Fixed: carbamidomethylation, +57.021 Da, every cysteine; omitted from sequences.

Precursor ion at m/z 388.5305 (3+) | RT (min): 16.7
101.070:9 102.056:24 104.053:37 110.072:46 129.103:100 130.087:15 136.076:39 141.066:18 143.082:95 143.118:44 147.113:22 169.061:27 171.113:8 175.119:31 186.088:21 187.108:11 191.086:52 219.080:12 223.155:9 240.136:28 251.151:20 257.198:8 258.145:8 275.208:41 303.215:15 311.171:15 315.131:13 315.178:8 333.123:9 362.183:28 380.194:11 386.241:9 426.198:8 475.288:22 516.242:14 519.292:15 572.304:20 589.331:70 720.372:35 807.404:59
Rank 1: EGAVSMNAEKK
Confidence in the match: 0.99
PTMs: none
Theoretical neutral mass: 1162.5652 Da
Matched intensity: 52%
Bonds covered: 6 of 10
Labelled peaks:
a1: 102.06
immonium M: 104.05
y1-H2O: 129.10
y1-NH3: 130.09
y1: 147.11
b2-H2O: 169.06
internal AVS-H2O: 240.14
y2-H2O: 257.20
internal AVS: 258.15
y2: 275.21
internal NAE: 315.13
internal SMN: 333.12
y3-H2O: 386.24
b5-H2O: 426.20
y4: 475.29
y5-NH3: 572.30
y5: 589.33
y6: 720.37
y7: 807.40

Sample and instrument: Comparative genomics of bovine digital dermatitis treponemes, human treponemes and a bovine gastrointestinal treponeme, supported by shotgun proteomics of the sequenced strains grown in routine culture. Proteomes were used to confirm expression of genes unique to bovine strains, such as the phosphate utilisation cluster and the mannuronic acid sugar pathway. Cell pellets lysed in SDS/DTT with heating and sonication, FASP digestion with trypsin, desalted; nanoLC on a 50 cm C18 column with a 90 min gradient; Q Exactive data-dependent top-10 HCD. The sample: material: cell pellet. Digestion enzyme: trypsin. Tandem mass spectra were obtained on Q Exactive.